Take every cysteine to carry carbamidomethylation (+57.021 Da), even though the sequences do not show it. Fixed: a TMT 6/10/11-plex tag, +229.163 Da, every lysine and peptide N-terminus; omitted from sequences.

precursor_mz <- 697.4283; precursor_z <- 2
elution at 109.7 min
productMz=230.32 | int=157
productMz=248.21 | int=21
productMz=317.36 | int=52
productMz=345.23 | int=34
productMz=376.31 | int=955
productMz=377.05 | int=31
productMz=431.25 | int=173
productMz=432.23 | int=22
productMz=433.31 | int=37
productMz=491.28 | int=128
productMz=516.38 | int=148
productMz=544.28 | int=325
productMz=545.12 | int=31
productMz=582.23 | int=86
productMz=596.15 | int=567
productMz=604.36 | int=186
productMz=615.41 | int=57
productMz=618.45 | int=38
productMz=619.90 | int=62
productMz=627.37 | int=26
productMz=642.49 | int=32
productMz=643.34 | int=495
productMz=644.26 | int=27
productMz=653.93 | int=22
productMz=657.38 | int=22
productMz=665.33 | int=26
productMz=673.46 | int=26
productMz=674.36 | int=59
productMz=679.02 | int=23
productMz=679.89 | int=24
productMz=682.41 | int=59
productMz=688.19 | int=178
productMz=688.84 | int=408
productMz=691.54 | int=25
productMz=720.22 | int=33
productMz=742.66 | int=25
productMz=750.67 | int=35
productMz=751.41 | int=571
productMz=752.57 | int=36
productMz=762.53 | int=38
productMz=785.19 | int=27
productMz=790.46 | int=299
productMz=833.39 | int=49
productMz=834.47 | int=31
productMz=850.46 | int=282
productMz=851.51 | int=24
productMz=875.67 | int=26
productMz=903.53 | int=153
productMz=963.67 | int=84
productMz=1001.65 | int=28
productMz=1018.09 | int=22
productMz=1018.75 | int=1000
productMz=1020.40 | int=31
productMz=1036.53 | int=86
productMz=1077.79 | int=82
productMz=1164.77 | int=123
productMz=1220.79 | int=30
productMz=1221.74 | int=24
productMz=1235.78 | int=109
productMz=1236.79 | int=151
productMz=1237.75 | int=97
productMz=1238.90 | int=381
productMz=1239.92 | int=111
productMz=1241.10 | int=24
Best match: SNLVFLDK
Confidence in the match: firm
Close rivals: n/a
Explained intensity: 66% | Bond coverage: 7 of 7 | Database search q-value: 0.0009 | Protein: Dynein heavy chain 8 (PAPYR_5947, A0ABQ8ULL9) | Species: Paratrimastix pyriformis
Fragment ions: 376.31 (y1), 431.25 (b2), 432.23 (b2+i), 491.28 (y2), 516.38 (a3), 544.28 (b3), 545.12 (b3+i), 604.36 (y3), 615.41 (a4), 643.34 (b4), 644.26 (b4+i), 688.84 (precursor-H2O^2), 751.41 (y4), 752.57 (y4+i), 762.53 (a5), 790.46 (b5), 833.39 (y5-NH3), 834.47 (y5-NH3+i), 850.46 (y5), 851.51 (y5+i), 903.53 (b6), 963.67 (y6), 1001.65 (b7-NH3), 1018.75 (b7), 1077.79 (y7)

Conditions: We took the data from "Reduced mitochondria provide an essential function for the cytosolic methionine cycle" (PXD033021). The sample is from Paratrimastix pyriformis. The sample: material: cells; tmt channels: differential centrifugation subcellular fractions (LOPIT). Peptides were generated by digestion with trypsin. The mass spectrometer used was Orbitrap Fusion, with CID as the fragmentation method. Fragment tolerance: 0.5 m/z.